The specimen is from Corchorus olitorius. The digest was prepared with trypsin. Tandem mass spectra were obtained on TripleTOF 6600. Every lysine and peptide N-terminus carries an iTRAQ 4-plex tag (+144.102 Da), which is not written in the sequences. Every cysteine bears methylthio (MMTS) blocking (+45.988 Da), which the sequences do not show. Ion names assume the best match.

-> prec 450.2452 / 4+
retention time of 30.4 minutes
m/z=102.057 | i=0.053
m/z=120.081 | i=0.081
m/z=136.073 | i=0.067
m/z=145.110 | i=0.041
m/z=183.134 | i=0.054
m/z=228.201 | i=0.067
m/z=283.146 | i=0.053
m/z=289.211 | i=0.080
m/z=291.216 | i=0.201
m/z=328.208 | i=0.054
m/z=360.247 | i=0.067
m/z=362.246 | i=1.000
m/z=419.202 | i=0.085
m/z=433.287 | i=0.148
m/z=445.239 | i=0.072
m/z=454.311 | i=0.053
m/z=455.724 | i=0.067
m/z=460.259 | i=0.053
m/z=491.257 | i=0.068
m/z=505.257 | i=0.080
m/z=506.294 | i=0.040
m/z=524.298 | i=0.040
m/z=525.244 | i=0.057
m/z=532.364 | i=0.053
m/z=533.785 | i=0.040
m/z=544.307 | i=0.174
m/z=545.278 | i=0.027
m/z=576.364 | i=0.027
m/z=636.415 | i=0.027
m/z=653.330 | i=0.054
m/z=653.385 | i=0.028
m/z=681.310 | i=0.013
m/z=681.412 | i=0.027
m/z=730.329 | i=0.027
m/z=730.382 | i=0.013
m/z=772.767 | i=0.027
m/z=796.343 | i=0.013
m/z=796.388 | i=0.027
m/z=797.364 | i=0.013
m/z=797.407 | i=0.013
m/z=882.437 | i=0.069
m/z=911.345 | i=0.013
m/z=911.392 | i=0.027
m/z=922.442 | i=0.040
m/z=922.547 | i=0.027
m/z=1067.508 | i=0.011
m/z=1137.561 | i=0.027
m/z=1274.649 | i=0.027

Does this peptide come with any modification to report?
No, there is none to report.

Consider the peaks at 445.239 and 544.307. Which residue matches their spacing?
The interval measures 99.068 and matches valine (V), residue mass 99.068.

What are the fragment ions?
  362.246 y2
  291.216 y1
  544.307 b3
  433.287 y3
  505.257 b7++
  445.239 b2
  455.724 b6++
  525.244 b8-NH3++
  102.057 imm(E)
  532.364 y4
  145.110 cleaved tag
  796.388 b5
  1137.561 b9

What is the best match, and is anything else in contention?
NWVHDNVGAEVAAK
Assignment confidence: very strong

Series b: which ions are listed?
b2, b3, b5, b6, b7 and b9.

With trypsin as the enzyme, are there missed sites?
No missed sites.